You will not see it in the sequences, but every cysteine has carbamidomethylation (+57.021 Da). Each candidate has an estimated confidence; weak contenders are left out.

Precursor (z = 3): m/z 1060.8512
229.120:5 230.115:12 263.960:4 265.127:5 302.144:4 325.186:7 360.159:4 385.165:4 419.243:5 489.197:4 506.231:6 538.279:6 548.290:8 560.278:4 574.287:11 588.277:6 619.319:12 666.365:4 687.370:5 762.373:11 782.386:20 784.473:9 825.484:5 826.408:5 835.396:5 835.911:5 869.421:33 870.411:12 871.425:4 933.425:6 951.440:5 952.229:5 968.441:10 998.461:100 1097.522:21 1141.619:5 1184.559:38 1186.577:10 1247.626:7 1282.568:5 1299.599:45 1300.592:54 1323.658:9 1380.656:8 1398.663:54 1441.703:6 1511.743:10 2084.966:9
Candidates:
* QTFEVDTFKPFTVEIVDSVESYAEMLR (confidence 0.99)
Molecular formula: C144H218N32O47S; Monoisotopic mass: 3179.5373 Da; Precursor mass error: -1.7 ppm; Matched intensity: 80%; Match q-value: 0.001; Species: Danio rerio; Neutral mass: 3179.532 Da
Fragment ions: int(EV) (229.120); b(2) (230.115); b(3)-NH3 (360.159); y(3) (419.243); b(4)-NH3 (489.197); b(4) (506.231); y(4) (548.290); int(PFTVE) (574.287); b(5)-NH3 (588.277); y(5) (619.319); int(PFTVEI) (687.370); b(13)-NH3 2+ (762.373); y(6) (782.386); b(14)-H2O 2+ (826.408); b(14) 2+ (835.396); y(7) (869.421); b(8) (968.441); y(8) (998.461); y(9) (1097.522); y(10) (1184.559); y(11)-NH3 (1282.568); y(11) (1299.599); y(11) isotope (1300.592); y(12)-H2O (1380.656); y(12) (1398.663); b(12) (1441.703); y(13) (1511.743)

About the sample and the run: Sampled organism(s): Danio rerio. Recorded for this sample: material: regenerating mandible tissue. Cleavage enzyme: trypsin. Spectrometer: Q Exactive HF. Processing: isotope clusters collapsed and converted to charge 1; other peaks left as measured.